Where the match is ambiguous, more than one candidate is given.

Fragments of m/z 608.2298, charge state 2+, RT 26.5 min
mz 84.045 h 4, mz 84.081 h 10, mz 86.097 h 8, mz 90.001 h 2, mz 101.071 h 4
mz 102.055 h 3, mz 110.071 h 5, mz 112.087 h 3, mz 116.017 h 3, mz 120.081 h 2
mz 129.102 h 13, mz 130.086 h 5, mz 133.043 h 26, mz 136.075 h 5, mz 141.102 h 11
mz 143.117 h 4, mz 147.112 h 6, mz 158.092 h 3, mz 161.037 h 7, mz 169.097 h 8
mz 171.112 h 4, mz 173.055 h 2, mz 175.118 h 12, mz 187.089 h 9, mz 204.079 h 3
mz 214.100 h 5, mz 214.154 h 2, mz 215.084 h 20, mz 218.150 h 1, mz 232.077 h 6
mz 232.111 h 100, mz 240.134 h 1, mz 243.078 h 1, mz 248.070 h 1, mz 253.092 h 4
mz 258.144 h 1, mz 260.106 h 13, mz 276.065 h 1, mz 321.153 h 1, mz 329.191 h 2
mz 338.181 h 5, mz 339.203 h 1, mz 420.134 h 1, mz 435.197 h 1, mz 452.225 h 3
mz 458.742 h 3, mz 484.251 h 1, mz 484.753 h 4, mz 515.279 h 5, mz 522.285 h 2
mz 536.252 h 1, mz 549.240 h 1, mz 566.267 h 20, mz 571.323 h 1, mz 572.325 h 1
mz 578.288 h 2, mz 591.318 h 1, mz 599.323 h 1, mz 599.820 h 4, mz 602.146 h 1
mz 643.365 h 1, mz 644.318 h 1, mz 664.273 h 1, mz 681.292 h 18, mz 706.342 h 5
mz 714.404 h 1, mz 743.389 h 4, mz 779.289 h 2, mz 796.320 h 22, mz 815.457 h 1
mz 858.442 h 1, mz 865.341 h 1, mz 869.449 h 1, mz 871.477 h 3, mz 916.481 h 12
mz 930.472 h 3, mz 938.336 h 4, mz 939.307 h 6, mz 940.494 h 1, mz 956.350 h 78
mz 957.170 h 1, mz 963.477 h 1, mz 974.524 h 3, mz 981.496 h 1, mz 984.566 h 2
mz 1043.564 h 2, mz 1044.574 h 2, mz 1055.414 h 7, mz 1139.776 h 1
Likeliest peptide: C[Carbamidomethyl]VC[Carbamidomethyl]DDNNYR
Posterior probability: 99%
Formula: C46H70N16O19S2
Theoretical neutral mass: 1214.4445 Da
Source protein: Integrin beta (MEDL_52080, A0A8S3UF43)
Organism: Mytilus edulis
Neutral mass: 1214.445 Da
Residues whose order the peaks leave open: none
Annotation:
  232.111 a2+
  956.350 y7+
  133.043 a1+
  796.320 y6+
  566.267 y4+
  681.292 y5+
  260.106 b2+
  175.118 y1+
  1055.414 y8+
  136.075 imm Y
  338.181 y2+
  938.336 y7-H2O+
  452.225 y3+
  158.092 y1-NH3+
  112.087 imm R-NH3
  779.289 y6-NH3+
  420.134 b3+
  276.065 int(C[Carbamidomethyl]D)
  321.153 y2-NH3+
  549.240 y4-NH3+
  435.197 y3-NH3+
  248.070 int(C[Carbamidomethyl]D-CO)
  664.273 y5-NH3+

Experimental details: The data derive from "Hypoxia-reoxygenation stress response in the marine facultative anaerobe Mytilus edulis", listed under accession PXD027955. The sample was prepared from Mytilus edulis. Sample details: material: digestive gland mitochondria; extract: phosphoprotein enrichment; treatment: normoxic control. Proteolysis was carried out with trypsin. These spectra were measured on Q Exactive.